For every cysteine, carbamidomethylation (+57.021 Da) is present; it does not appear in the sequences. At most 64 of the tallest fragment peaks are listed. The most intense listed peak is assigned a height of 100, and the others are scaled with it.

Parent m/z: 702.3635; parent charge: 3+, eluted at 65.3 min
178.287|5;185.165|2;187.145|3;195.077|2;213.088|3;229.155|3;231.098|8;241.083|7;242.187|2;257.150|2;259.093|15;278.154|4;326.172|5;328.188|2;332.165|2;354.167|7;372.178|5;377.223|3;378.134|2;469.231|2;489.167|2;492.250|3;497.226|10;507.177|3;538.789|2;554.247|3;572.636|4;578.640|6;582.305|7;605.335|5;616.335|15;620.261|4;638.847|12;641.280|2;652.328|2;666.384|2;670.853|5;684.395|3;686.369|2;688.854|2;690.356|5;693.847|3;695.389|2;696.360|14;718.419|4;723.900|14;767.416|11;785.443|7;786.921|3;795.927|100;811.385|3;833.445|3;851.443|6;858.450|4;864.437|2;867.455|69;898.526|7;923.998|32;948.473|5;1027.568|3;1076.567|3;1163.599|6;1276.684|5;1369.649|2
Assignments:
| m/z | ion |
|---|---|
| 278.154 | y2 +MK |
| 377.223 | y3 +V |
| 492.250 | y4 +D |
| 605.335 | y5 +I |
| 718.419 | y6 +I |
| 833.445 | y7 +D |
| 948.473 | y8 +D |
| 1076.567 | y9 +K |
| 538.789 | y9(2+) |
| 1163.599 | y10 +S |
| 582.305 | y10(2+) |
| 1276.684 | y11 +L |
| 638.847 | y11(2+) |
| 695.389 | y12(2+) +I |
| 723.900 | y13(2+) +G |
| 767.416 | y14(2+) +S |
| 795.927 | y15(2+) +G |
| 867.455 | y16(2+) +E(me) |
| 578.640 | y16(3+) |
| 923.998 | y17(2+) +I |
| 616.335 | y17(3+) |
| 259.093 | b2 +EE |
| 372.178 | b3 +I |
| 786.921 | y15-H2O(2+) |
| 858.450 | y16-H2O(2+) |
| 241.083 | b2-H2O |
| 354.167 | b3-H2O |
| 497.226 | b4-H2O |
| 554.247 | b5-H2O |
| 641.280 | b6-H2O |
| 811.385 | b8-H2O |
| 1369.649 | b13-H2O |
| 231.098 | a2 |
| 696.360 | parent-H2O(3+) |
| 229.155 | int IE(me)-CO |
| 257.150 | int IE(me) |
| 328.188 | int IDV |
Proposed peptides:
#1 EEIE(me)GSGILSKDDIIDVMK	0.90
Formula: C90H153N21O34S | Theoretical neutral mass: 2104.0610 Da | Mass error: +3.7 ppm | Matched intensity: 81% | Neutral mass: 2104.069 Da | Residues the ladder does not order: M18-K19

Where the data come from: The sample is from Escherichia coli. enzyme=trypsin. Fragment spectra were generated by HCD and measured on Orbitrap Fusion Lumos.